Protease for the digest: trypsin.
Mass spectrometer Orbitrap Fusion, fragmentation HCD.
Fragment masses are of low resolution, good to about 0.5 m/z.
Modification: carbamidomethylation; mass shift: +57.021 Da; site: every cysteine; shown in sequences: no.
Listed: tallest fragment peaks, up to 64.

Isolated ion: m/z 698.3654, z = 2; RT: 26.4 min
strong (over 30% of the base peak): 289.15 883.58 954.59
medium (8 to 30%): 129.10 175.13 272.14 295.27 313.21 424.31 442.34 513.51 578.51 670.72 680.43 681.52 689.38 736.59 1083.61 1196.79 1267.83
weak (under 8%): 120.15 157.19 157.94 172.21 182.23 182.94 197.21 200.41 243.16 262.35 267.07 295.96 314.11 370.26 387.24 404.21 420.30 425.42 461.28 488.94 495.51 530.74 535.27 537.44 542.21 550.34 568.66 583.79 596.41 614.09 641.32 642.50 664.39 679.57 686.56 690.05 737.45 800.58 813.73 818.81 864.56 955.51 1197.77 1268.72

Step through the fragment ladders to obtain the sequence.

The precursor at m/z 698.3654, charge 2+, has a neutral mass of 1394.716 Da.

The y series goes from the C-terminus, and its starting value is water plus a proton (19.018):
y1 175.13: +156.11 = R
y2 262.35: +87.22 = S
y4 420.30: +157.95 = a gap that could be A + S, or G + T
y6 578.51: +158.21 = a gap that could be A + S, or G + T
y7 679.57: +101.06 = T
y8 736.59: +57.02 = G
y9 883.58: +146.99 = F
y10 954.59: +71.01 = A
y11 1083.61: +129.02 = E
y12 1196.79: +113.18 = L/I
y13 1267.83: +71.04 = A
Subtract the last y ion from the whole peptide (MH+): 127.89 = K/Q

We read the b series from the N-terminus, starting from a proton (1.007):
b2 200.41: +199.40 = a gap that could be A + K/Q
b3 313.21: +112.80 = L/I
b4 442.34: +129.13 = E
b5 513.51: +71.17 = A

Putting the steps together: (K/Q)ALEAFGT[158.21][157.95]SR. This is not a full sequence. Read L as L or I.

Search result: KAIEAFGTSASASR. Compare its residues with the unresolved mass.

- SA: calculated 158.069, observed 158.21
- SA: calculated 158.069, observed 157.95
Peptide mass: 1394.715 Da (calculated).

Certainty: near certain
Ions assigned: 120.15 = imm F, 157.19 = y1-H2O, 172.21 = a2, 175.13 = y1, 182.23 = b2-H2O, 200.41 = b2, 262.35 = y2, 295.27 = b3-H2O, 313.21 = b3, 420.30 = y4, 424.31 = b4-H2O, 442.34 = b4, 495.51 = b5-H2O, 513.51 = b5, 578.51 = y6, 679.57 = y7, 689.38 = prec-H2O²⁺, 736.59 = y8, 737.45 = y8 M+1, 800.58 = b8-H2O, 883.58 = y9, 954.59 = y10, 955.51 = y10 M+1, 1083.61 = y11, 1196.79 = y12, 1197.77 = y12 M+1, 1267.83 = y13, 1268.72 = y13 M+1